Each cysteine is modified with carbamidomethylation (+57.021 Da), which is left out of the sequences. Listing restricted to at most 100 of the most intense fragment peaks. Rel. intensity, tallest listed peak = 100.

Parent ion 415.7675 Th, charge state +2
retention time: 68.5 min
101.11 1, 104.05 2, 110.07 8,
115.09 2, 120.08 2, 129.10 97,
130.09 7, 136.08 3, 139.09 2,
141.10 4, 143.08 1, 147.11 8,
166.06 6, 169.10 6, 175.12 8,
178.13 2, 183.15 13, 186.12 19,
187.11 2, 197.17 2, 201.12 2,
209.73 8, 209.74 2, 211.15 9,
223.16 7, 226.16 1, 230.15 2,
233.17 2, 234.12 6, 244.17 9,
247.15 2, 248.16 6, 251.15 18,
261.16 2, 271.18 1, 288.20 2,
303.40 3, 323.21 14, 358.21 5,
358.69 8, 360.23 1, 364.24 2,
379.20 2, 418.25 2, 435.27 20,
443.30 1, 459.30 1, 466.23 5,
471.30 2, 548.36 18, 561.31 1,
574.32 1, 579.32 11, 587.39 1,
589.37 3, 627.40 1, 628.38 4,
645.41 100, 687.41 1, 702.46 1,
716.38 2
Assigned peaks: 175.12 is y1 +R, 288.20 is y2 +I, 435.27 is y3 +F, 548.36 is y4 +L, 645.41 is y5 +P, 323.21 is y5++, 186.12 is b2 +GK, 271.18 is y2-NH3, 418.25 is y3-NH3, 628.38 is y5-NH3, 169.10 is b2-NH3, 183.15 is internal-PL-CO, 211.15 is internal-PL, 226.16 is internal-KP, 233.17 is internal-LF-CO, 261.16 is internal-LF, 358.21 is internal-PLF, 471.30 is internal-PLFI, 101.11 is Imm-K, 120.08 is Imm-F
Top candidate: GKPLFIR
P(correct): 99%
Other contenders: -
Modifications: none
Molecular formula: C40H67N11O8
Error: +3.7 ppm
Intensity explained: 48%
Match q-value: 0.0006

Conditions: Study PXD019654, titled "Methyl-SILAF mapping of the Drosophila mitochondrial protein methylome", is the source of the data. The biological material was derived from Drosophila melanogaster. Digestion of the proteins employed trypsin. Fragmentation used: HCD.